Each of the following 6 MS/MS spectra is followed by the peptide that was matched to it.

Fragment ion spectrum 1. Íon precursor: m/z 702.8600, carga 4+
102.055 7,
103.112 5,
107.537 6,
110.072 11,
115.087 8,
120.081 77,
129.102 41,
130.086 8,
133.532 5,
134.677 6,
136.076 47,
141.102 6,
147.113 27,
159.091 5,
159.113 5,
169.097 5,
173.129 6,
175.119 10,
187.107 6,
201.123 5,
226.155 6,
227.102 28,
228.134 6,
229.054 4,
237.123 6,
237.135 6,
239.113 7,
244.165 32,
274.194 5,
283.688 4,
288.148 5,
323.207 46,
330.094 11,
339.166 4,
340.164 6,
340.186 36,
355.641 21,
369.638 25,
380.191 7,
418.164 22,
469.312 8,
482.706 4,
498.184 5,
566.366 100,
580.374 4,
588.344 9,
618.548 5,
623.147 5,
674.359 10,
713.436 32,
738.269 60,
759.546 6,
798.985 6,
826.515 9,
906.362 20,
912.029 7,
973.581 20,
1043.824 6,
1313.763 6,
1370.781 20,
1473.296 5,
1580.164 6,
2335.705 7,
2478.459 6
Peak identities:
147.113,y1 +K
244.165,y2 +P
469.312,y4 +PK
566.366,y5 +P
283.688,y5(2+)
713.436,y6 +F
826.515,y7 +L
973.581,y8 +F
1313.763,y12
129.102,y1-18
130.086,y1-17
226.155,y2-18
228.134,internal-VAG
323.207,internal-PPK
102.055,imm. E
120.081,imm. F
Rank 1: KCCVECPPCPAPPVAGPSVFLFPPKPK
Match probability: 90%
From protein: Immunoglobulin heavy constant gamma 2 (IGHG2, P01859)

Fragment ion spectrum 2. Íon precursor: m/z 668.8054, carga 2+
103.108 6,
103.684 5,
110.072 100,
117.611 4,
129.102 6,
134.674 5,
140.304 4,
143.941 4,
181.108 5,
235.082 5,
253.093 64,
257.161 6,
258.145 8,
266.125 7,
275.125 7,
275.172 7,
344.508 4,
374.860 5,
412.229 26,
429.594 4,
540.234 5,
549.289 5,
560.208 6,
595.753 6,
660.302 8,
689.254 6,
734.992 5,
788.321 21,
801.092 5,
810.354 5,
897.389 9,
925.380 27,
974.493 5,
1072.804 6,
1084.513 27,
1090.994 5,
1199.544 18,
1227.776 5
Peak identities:
275.172,y2 +QK
412.229,y3 +H
549.289,y4 +H
1084.513,y9
1199.544,y10 +D
253.093,b2 +HD
560.208,b5 +SGY
689.254,b6 +E
788.321,b7 +V
925.380,b8 +H
595.753,b10(2+) +HQ
129.102,y1-18
257.161,y2-18
258.145,y2-17
235.082,b2-18
897.389,a8
266.125,internal-HQ
275.125,internal-HH
110.072,imm. H
Rank 1: HDSGYEVHHQK
Match probability: 99%
Formula: C57H81N19O19
Share of listed intensity explained: 79%
Backbone bonds with an ion: 8 of 10
From protein: Amyloid-beta precursor protein (APP, P05067)

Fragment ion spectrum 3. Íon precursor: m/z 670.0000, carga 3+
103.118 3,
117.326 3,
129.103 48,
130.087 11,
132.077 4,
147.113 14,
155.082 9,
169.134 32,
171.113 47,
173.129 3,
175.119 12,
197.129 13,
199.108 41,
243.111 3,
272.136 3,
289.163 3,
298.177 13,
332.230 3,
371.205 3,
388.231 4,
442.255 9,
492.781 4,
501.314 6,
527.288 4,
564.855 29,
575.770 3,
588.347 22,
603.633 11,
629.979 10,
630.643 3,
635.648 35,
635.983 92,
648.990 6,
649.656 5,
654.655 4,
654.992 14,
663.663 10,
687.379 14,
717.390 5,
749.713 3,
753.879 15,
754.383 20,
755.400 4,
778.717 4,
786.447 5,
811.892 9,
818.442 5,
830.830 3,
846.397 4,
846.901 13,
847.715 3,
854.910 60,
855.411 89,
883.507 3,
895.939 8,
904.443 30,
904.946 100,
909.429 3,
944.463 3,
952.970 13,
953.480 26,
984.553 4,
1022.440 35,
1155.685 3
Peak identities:
175.119,y1 +R
289.163,y2 +N
388.231,y3 +V
501.314,y4 +L
588.347,y5 +S
717.390,y6 +E
818.442,y7 +T
199.108,b2 +TP
298.177,b3 +V
755.400,b7
984.553,b9 +TK
492.781,b9(2+)
272.136,y2-17
371.205,y3-17
171.113,a2
Rank 1: TPVSDRVTKCCTESLVNR
Match probability: 85%
From protein: Albumin (ALB, P02768)

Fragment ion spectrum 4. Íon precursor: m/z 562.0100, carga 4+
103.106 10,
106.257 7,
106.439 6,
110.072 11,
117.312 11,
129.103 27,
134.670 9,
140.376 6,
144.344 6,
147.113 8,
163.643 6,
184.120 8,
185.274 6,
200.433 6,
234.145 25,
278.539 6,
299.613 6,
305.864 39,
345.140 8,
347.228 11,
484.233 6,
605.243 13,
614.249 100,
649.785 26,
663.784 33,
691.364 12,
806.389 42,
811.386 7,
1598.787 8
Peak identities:
147.113,y1 +K
234.145,y2 +S
347.228,y3 +L
691.364,y6 +SQE
806.389,y7 +D
614.249,b11(2+)
663.784,b12(2+) +V
129.103,y1-18
605.243,b11-18(2+)
345.140,internal-SQE
110.072,imm. H
Rank 1: KANDESNEHSDVIDSQELSK
Match probability: 90%
Formula: C90H145N27O40
Share of listed intensity explained: 62%
Backbone bonds with an ion: 7 of 19
From protein: Osteopontin (SPP1, P10451)

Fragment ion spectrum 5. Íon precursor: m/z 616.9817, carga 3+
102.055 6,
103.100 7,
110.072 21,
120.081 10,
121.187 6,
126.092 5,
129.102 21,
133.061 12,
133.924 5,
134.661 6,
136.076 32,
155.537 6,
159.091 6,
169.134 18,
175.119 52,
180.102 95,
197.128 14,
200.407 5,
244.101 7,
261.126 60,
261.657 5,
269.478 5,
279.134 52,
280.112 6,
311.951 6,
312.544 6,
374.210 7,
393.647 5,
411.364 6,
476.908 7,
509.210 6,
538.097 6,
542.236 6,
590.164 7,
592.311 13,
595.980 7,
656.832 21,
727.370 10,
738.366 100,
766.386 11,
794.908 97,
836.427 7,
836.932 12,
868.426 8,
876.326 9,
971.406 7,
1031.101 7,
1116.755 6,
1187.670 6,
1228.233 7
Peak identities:
175.119,y1 +R
727.370,y7
592.311,y11(2+)
656.832,y12(2+) +E
738.366,y13(2+) +Y
794.908,y14(2+) +I
868.426,y15(2+) +M(ox)
261.126,b2 +LM(ox)
374.210,b3 +I
836.427,y15-64(2+)
197.128,b2-64
102.055,imm. E
136.076,imm. Y
836.932,y15-64(2+) M+1
Rank 1: LM(ox)IYEVSNRPSGVPDR
Match probability: 90%
Formula: C79H129N23O26S
Share of listed intensity explained: 51%
Backbone bonds with an ion: 7 of 15
From protein: Immunoglobulin lambda variable 2-18 (IGLV2-18, A0A075B6J9)

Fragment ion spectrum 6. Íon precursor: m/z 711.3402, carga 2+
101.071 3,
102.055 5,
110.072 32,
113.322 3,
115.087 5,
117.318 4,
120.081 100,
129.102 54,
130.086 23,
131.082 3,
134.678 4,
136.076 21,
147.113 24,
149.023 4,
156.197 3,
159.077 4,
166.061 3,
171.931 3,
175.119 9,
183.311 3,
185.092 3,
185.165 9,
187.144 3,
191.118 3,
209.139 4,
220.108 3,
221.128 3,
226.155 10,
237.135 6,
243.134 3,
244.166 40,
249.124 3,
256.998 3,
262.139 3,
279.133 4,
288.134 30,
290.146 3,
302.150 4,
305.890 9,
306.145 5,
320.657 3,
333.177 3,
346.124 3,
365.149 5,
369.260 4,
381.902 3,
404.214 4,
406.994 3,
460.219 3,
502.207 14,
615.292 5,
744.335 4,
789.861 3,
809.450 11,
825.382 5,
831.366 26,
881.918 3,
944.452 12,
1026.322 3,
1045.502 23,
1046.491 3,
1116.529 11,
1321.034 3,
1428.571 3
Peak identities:
147.113,y1 +K
262.139,y2 +D
365.149,y3 +C
502.207,y4 +H
615.292,y5 +L
744.335,y6 +E
831.366,y7 +S
944.452,y8 +L
1045.502,y9 +T
1116.529,y10 +A
159.077,b2 +GT
306.145,b3 +F
129.102,y1-18
130.086,y1-17
288.134,b3-18
460.219,b5-18
131.082,a2
221.128,internal-TF-28
243.134,internal-EL
249.124,internal-TF
102.055,imm. E
110.072,imm. H
120.081,imm. F
Rank 1: GTFATLSELHCDK
Match probability: 90%
From protein: Hemoglobin subunit beta (HBB, P68871)

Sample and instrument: Species sampled: Homo sapiens. Protein cleavage by trypsin. MS/MS acquired on Q Exactive HF.